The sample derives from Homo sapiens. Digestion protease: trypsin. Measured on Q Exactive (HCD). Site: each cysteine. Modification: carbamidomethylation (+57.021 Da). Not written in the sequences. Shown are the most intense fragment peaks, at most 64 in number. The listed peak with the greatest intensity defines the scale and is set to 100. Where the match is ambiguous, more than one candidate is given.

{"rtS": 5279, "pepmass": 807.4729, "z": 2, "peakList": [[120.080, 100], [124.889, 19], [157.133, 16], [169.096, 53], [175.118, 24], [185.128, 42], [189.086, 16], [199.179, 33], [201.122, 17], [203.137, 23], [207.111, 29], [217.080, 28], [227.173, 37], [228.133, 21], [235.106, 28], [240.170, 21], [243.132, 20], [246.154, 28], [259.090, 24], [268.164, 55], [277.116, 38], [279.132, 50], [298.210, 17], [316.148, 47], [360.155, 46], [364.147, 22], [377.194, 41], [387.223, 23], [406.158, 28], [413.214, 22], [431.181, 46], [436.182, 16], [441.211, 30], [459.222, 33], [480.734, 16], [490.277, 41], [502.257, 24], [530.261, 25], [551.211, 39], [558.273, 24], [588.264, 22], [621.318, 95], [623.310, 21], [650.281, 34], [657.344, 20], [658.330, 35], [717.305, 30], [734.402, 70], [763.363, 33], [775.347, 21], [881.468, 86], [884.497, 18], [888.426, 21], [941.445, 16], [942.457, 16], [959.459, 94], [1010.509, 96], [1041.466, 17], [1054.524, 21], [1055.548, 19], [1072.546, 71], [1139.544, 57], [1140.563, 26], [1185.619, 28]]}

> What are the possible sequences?
LSDVSSGELALIILAL, probability 0.99

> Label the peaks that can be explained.
185.128 = y2-18, 201.122 = b2, 203.137 = y2, 298.210 = y3-18, 316.148 = b3, 775.347 = b8, 888.426 = b9, 941.445 = b10-18, 959.459 = b10, 1054.524 = b11-18, 1072.546 = b11, 1185.619 = b12

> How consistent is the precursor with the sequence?
The error is +1.6 ppm, given a calculated m/z of 807.4716.